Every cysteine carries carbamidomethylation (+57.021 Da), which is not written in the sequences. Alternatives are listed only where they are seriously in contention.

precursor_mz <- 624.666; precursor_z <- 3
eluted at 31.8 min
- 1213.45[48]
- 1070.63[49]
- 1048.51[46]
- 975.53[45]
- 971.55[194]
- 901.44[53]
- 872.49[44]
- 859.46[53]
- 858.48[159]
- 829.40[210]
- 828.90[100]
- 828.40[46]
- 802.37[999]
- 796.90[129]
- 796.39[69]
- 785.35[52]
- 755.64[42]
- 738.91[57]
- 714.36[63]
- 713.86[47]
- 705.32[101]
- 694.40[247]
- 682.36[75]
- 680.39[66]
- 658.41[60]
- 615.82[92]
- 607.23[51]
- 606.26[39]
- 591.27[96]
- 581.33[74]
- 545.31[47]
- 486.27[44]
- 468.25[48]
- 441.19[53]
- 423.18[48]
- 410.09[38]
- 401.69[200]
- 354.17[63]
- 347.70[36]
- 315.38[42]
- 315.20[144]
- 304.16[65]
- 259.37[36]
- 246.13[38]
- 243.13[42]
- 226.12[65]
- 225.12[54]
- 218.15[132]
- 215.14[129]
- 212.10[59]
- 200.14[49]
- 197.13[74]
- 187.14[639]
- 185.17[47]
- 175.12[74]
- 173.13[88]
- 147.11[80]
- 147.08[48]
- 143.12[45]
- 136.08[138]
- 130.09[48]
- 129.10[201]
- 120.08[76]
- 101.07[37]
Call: YKVPQLEIVPNSAEER, very likely, 90%
Monoisotopic mass: 1870.9789 Da | Cleavages seen: 7 of 15 | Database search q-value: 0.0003 | Observed mass: 1870.976 Da
Peak annotations: 175.12 is y1+ | 304.16 is y2+ | 591.27 is y5+ | 705.32 is y6+ | 802.37 is y7+ | 401.69 is y7++ | 901.44 is y8+ | 858.48 is b7+ | 971.55 is b8+ | 486.27 is b8++ | 1070.63 is b9+ | 785.35 is y7-NH3+ | 468.25 is PQLE internal | 581.33 is PQLEI internal | 680.39 is PQLEIV internal | 101.07 is imm. Q | 136.08 is imm. Y

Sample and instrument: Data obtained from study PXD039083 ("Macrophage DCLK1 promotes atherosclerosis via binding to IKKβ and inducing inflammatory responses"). The sample was taken from Homo sapiens. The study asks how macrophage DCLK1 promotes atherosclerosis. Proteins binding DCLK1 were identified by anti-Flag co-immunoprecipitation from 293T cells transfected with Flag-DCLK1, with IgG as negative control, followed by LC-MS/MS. Sample conditions: strain: HEK293T; material: cell lysate immunoprecipitate; genotype: Flag-DCLK1 overexpression; extract: co-immunoprecipitation. The sample was digested using trypsin. Measured on Q Exactive Plus (HCD).